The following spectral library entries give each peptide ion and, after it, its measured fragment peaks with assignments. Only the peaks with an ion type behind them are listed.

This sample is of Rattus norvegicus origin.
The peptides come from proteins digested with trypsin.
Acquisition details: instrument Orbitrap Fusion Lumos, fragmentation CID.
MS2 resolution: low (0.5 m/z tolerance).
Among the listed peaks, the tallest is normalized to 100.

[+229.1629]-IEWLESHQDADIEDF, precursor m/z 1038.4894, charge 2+
(472.3 | 5)(b2) (626.8 | 12)(b8^2+) (658.4 | 4)(b3)
(684.4 | 16)(b9^2+) (719.9 | 19)(b10^2+) (771.5 | 11)(b4)
(777.4 | 98)(b11^2+) (834.0 | 34)(b12^2+) (867.4 | 2)(y14^2+)
(898.5 | 57)(b13^2+) (900.6 | 26)(b5) (947.2 | 12)(b14-H2O^2+)
(952.4 | 4)(y8) (956.0 | 100)(b14^2+) (969.5 | 3)(b6-H2O)
(987.5 | 12)(b6) (988.7 | 2)(b6 iso1) (1029.7 | 9)(parent-H2O^2+)
(1089.5 | 4)(y9) (1096.6 | 3)(a7) (1106.6 | 6)(b7-H2O)
(1124.6 | 12)(b7) (1176.5 | 14)(y10) (1252.7 | 13)(b8)
(1305.5 | 3)(y11) (1367.7 | 12)(b9) (1438.8 | 5)(b10)
(1553.8 | 6)(b11) (1604.8 | 2)(y13)
Reliability: 0.99

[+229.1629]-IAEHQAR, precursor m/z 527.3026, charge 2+
(175.2 | 4)(y1) (229.0 | 3)(y2-NH3) (315.2 | 6)(a1)
(343.2 | 15)(b1) (404.7 | 29)(b5^2+) (414.2 | 14)(b2)
(440.3 | 21)(b6^2+) (511.2 | 45)(y4) (512.3 | 7)(y4 iso1)
(518.4 | 100)(parent-H2O^2+) (543.3 | 29)(b3) (640.4 | 10)(y5)
(680.3 | 13)(b4) (711.3 | 28)(y6) (808.4 | 5)(b5)
(879.5 | 16)(b6)
Reliability: 0.98

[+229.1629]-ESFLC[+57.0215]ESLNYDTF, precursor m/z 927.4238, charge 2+
(364.2 | 12)(y3-H2O) (527.2 | 10)(y4-H2O) (545.3 | 12)(y4)
(593.3 | 30)(b3) (659.2 | 29)(y5) (706.4 | 43)(b4)
(772.3 | 16)(y6) (841.3 | 15)(y7-H2O) (859.4 | 28)(y7)
(866.3 | 28)(b5) (918.5 | 100)(parent-H2O^2+) (988.4 | 23)(y8)
(995.5 | 55)(b6) (1082.6 | 19)(b7) (1148.5 | 35)(y9)
(1195.6 | 99)(b8) (1261.6 | 16)(y10) (1309.7 | 54)(b9)
(1472.8 | 62)(b10) (1495.8 | 14)(y12) (1587.8 | 24)(b11)
Reliability: 0.99

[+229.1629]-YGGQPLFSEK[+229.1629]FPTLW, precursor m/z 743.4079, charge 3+
(516.3 | 24)(y4) (517.4 | 6)(y4 iso1) (635.4 | 3)(b4)
(663.4 | 13)(y5) (664.3 | 6)(y5 iso1) (783.7 | 49)(b10^2+)
(845.5 | 3)(b6) (857.3 | 100)(b11^2+) (1012.9 | 26)(b14^2+)
Reliability: 0.99